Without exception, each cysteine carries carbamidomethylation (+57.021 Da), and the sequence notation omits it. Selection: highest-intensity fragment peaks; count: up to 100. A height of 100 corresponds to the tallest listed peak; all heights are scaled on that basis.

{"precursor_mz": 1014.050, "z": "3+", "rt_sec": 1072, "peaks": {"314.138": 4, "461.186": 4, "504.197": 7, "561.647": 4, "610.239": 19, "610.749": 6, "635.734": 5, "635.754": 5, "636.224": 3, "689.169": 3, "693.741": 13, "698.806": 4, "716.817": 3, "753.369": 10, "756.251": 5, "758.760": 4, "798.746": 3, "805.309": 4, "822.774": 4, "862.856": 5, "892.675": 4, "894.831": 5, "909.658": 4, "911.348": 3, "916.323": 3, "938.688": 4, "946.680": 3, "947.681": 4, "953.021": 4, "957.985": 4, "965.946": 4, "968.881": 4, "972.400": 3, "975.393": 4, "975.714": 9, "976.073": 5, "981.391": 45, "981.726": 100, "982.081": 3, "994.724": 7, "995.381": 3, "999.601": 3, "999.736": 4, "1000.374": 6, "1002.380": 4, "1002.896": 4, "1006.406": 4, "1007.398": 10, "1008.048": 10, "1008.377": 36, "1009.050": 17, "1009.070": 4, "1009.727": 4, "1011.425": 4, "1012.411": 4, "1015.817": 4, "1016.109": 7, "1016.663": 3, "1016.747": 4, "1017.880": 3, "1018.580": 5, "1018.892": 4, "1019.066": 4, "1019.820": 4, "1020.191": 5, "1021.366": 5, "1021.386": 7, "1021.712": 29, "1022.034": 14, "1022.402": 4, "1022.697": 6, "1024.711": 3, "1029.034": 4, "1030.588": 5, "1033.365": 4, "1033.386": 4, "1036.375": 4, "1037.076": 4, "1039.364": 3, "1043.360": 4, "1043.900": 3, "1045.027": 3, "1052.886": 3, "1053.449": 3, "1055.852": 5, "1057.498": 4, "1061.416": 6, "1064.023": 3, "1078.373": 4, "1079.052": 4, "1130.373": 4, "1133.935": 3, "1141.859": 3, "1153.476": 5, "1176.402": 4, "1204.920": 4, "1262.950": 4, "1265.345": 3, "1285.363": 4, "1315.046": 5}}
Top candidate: SPEGPREEEAAGGEEES[Phospho]PDSS[Phospho]PHGEASR (prob. 0.75); else SPEGPREEEAAGGEEES[Phospho]PDS[Phospho]SPHGEASR (prob. 0.15); else another sequence or form (prob. 0.10)
The doubt is over which residue is modified.
Protein match: Chloride intracellular channel protein 6 (CLIC6, Q96NY7) | Position in protein: 377-404 | Taxon: Homo sapiens | Precursor neutral mass: 3039.128 Da
Ion assignments (best match): y7 = 753.369, y9 = 1007.398, y9^2 = 504.197, y11^2 = 610.239, y12^2 = 693.741, y14^2 = 822.774, b3 = 314.138, b9 = 1011.425, b14^2 = 698.806, b17^2 = 911.348, y25-98^2 = 1315.046, prec-98^3 = 981.391, prec-18^3 = 1008.048, prec-17^3 = 1008.377, prec-98^3 M+1 = 981.726

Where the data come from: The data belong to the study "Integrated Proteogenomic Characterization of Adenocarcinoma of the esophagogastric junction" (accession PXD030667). The sample material stems from Homo sapiens. Proteins were digested with trypsin. The instrument was autoflex.